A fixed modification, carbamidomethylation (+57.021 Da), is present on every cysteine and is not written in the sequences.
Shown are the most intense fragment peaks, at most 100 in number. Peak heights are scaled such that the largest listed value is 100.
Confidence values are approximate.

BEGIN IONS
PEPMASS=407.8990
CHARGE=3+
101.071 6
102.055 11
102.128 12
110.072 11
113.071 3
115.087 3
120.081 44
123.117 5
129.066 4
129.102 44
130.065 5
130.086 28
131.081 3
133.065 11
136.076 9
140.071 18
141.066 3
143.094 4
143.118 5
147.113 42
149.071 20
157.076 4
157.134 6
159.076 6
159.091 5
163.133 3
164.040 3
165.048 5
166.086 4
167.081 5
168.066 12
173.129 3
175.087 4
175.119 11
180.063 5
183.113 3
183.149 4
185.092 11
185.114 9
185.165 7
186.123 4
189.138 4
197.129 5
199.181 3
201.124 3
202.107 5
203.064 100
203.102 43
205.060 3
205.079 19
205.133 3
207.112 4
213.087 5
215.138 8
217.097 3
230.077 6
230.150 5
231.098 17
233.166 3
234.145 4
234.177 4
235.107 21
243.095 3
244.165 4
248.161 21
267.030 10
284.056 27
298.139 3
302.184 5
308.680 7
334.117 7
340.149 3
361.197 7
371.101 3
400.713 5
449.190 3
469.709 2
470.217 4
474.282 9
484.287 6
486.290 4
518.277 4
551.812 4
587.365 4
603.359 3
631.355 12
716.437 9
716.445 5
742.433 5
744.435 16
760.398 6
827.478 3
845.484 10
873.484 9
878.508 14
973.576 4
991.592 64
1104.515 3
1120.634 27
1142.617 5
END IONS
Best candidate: TEIVRDFLTK
Confidence: almost certain, 99%
Mods: none; Elemental formula: C55H92N14O17; Explained intensity: 38%; Protein match: DNA ligase 3 isoform X1 (lig3, A0AC58JJX5); Protein's organism: Danio rerio; Observed mass: 1220.675 Da; Residues the ladder does not order: V4-L8
Assigned peaks: 102.055 [imm. E]; 120.081 [imm. F]; 129.102 [y1-H2O+]; 130.086 [y1-NH3+]; 147.113 [y1+]; 203.102 [a2+]; 213.087 [b2-H2O+]; 230.150 [y2-H2O+]; 231.098 [b2+]; 248.161 [y2+]; 484.287 [internal-IVRD]; 551.812 [y9-H2O++]; 878.508 [y7+]; 973.576 [y8-H2O+]; 991.592 [y8+]; 1120.634 [y9+]

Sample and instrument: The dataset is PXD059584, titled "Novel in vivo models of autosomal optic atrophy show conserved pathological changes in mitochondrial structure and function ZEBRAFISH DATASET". Species sampled: Danio rerio. Experimental condition: material: larval heads. The digest was prepared with trypsin. MS/MS acquired on Q Exactive. Peaks come from MaxQuant's processed lists, in which most multiply charged fragments are given as 1+.